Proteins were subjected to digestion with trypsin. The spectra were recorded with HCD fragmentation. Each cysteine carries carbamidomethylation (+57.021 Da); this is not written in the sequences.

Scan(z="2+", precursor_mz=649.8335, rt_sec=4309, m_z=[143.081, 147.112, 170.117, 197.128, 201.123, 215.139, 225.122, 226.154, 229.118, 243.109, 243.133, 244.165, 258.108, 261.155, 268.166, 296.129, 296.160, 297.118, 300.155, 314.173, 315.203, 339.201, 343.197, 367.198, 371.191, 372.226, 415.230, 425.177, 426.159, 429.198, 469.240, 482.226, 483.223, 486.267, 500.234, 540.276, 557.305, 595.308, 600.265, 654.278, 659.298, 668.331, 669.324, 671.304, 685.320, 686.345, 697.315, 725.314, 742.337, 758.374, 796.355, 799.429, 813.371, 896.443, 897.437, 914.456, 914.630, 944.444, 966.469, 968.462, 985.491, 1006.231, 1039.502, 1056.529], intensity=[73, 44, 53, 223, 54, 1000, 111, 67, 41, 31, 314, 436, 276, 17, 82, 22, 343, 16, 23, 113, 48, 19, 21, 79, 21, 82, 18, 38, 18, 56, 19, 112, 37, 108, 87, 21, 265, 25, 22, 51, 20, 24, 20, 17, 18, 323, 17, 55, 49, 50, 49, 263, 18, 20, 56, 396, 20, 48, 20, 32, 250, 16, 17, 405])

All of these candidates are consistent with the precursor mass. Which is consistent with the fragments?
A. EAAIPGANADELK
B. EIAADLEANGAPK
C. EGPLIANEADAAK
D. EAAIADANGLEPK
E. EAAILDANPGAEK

EIAADLEANGAPK, choice B.

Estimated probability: 99%
Assignments: 147.112: y1, 244.165: y2, 315.203: y3, 372.226: y4, 486.267: y5, 557.305: y6, 686.345: y7, 799.429: y8, 914.456: y9, 985.491: y10, 1056.529: y11, 243.133: b2, 314.173: b3, 500.234: b5, 226.154: y2-H2O, 469.240: y5-NH3, 540.276: y6-NH3, 668.331: y7-H2O, 669.324: y7-NH3, 896.443: y9-H2O, 897.437: y9-NH3, 968.462: y10-NH3, 1039.502: y11-NH3, 225.122: b2-H2O, 296.160: b3-H2O, 367.198: b4-H2O, 482.226: b5-H2O, 595.308: b6-H2O, 215.139: a2, 143.081: int AA, 201.123: int DL-CO, 229.118: int DL, 243.109: int ANG, 258.108: int AAD, 300.155: int ADL, 371.191: int IAAD, 429.198: int ADLE